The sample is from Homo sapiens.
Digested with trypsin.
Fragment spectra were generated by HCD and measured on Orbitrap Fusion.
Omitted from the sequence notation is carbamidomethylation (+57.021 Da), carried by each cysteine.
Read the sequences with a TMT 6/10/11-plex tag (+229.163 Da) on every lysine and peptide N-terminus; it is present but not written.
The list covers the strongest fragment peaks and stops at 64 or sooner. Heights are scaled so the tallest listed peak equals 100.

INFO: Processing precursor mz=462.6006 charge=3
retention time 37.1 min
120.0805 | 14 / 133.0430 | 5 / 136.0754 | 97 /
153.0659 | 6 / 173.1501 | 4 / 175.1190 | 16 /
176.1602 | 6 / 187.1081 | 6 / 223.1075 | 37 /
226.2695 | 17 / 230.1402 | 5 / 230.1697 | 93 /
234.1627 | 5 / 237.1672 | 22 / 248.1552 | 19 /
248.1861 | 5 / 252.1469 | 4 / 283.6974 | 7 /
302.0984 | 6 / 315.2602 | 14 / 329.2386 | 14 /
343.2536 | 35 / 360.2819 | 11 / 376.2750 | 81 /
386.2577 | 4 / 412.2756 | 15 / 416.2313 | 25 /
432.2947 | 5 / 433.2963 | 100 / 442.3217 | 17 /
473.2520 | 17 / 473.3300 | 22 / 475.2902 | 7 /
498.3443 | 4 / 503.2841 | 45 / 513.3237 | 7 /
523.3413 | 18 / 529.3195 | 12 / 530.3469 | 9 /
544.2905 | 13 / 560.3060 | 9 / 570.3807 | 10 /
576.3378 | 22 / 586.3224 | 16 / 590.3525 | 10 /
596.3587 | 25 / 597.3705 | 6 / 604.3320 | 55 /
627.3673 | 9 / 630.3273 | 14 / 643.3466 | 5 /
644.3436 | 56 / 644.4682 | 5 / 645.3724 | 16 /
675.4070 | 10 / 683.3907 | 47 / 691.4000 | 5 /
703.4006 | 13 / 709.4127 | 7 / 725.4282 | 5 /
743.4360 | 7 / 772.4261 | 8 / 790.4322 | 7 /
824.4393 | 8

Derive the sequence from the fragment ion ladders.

The neutral mass of the precursor (m/z 462.6006, 3+) is 1384.780 Da.

Start at 19.018 (water plus a proton) and follow the y series from the C-terminus:
y1 376.2750: +357.2572 = K(+229.16)
y2 433.2963: +57.0213 = G
y3 596.3587: +163.0624 = Y
y4 683.3907: +87.0320 = S
From the last y ion to the whole peptide (MH+): 702.40 = an unassigned stretch

b ladder from the N-terminus, baseline proton = 1.007:
b1 343.2536: +342.2463 = L/I with the terminal +229.16
b2 503.2841: +160.0305 = C(+57.02)
b3 604.3320: +101.0479 = T
b4 703.4006: +99.0686 = V
b5 790.4322: +87.0316 = S
Last b ion to MH+ minus water: 577.34 = an unassigned stretch

The matched sequence, LCTVSYGK, has a theoretical mass of 1384.779 Da. Note that the steps do not separate L from I.

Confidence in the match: 99%
Assigned peaks: y1 (376.2750), y2 (433.2963), y3 (596.3587), y4 (683.3907), b1 (343.2536), b2 (503.2841), b3 (604.3320), b4 (703.4006), b5 (790.4322), b3-H2O (586.3224), b5-H2O (772.4261), a1 (315.2602), a2 (475.2902), a3 (576.3378), a4 (675.4070), internal VS (187.1081), immonium C(cam) (133.0430), immonium Y (136.0754), tag ion (230.1697)